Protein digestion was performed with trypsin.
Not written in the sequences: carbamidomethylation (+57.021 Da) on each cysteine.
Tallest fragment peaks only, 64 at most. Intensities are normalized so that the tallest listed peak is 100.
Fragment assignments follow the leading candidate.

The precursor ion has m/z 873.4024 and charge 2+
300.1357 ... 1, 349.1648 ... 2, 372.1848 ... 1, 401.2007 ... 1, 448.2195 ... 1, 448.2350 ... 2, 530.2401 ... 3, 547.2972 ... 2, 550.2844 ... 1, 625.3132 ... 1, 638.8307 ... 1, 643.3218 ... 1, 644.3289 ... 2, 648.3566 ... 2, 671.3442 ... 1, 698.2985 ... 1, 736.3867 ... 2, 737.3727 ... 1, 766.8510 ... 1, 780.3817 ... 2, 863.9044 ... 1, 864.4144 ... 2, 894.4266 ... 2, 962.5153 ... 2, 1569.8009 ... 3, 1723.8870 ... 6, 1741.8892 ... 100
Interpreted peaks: 766.8510 y13++ | 864.4144 precursor-H2O++
Likeliest peptide: AAAMTEEVAHTMWAAR (confidence 0.60)